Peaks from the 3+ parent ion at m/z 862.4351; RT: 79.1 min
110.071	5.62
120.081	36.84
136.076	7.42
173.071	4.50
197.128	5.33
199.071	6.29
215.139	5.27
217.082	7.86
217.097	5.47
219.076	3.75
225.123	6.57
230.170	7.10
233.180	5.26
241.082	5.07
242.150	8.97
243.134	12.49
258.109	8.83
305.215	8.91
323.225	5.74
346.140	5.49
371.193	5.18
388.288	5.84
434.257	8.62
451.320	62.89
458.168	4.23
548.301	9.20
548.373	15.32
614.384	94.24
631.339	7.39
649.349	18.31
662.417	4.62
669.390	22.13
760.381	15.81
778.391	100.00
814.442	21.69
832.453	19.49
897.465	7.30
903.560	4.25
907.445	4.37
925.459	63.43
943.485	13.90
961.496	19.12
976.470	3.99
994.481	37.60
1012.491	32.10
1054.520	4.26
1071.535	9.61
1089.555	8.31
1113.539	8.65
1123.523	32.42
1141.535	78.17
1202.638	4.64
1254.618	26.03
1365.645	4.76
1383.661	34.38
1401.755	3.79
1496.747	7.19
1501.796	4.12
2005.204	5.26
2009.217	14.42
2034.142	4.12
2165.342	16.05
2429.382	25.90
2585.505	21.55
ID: (+304.21)-ENTEFSELELQEW(+31.99)YK(+304.21)
How sure: 90%
Alternatives: none close
Molecular formula: C104[13C]14H175N21[15N]4O39
Monoisotopic mass: 2584.2830 Da
Bonds covered: 14 of 14
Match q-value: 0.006
Peak labels: 120.081 immonium F, 136.076 immonium Y, 199.071 internal-SE-H2O, 215.139 internal-EL-CO, 217.082 internal-SE, 225.123 internal-EL-H2O, 242.150 internal-LQ, 243.134 internal-EL, 258.109 internal-QE, 305.215 tag ion, 371.193 internal-ELQ, 434.257 b1, 451.320 y1, 548.301 b2, 614.384 y2, 631.339 b3-H2O, 649.349 b3, 760.381 b4-H2O, 778.391 b4, 814.442 y3-H2O, 832.453 y3, 897.465 a5, 907.445 b5-H2O, 925.459 b5, 943.485 y4-H2O, 961.496 y4, 994.481 b6-H2O, 1012.491 b6, 1071.535 y5-H2O, 1089.555 y5, 1113.539 a7, 1123.523 b7-H2O, 1141.535 b7, 1202.638 y6, 1254.618 b8, 1365.645 b9-H2O, 1383.661 b9, 1496.747 b10

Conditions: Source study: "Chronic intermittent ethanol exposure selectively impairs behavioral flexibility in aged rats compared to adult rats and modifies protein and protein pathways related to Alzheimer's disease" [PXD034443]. Species sampled: Rattus norvegicus. Sample details: material: hippocampus; time: young adult (8 weeks old at start); tmt mix: ethanol gavage and water gavage rats; fraction: 13. Protease used: trypsin. Measured on Q Exactive HF.